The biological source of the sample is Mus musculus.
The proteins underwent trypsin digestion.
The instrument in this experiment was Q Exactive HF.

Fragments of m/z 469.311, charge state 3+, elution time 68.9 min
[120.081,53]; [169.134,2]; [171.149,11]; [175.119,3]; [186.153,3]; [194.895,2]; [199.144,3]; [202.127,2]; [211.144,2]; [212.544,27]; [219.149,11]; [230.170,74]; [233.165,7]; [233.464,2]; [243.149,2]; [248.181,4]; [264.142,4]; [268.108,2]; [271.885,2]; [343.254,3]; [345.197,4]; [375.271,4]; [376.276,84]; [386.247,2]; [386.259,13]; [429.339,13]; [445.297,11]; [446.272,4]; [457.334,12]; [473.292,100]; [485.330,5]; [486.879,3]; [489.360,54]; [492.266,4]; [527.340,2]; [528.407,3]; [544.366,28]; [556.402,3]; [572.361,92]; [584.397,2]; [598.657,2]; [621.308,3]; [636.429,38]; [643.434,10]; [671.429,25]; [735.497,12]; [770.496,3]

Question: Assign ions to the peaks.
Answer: 376.276 -> y1+, 489.360 -> y2+, 636.429 -> y3+, 735.497 -> y4+, 473.292 -> b2+, 572.361 -> b3+, 671.429 -> b4+, 770.496 -> b5+, 445.297 -> a2+, 544.366 -> a3+, 643.434 -> a4+, 171.149 -> VV-CO internal, 199.144 -> VV internal, 429.339 -> K[+229.1629]V-CO internal, 457.334 -> K[+229.1629]V internal, 556.402 -> K[+229.1629]VV internal, 120.081 -> immonium F, 230.170 -> intact tag

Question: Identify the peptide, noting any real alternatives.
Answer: DK[+229.1629]VVVFLK[+229.1629]
Estimated confidence: 99%

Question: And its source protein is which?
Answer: Glutaredoxin-related protein 5, mitochondrial (Glrx5, Q80Y14), residues 48 to 55.

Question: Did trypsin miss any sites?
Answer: No cut occurred after K2, so the count is 1.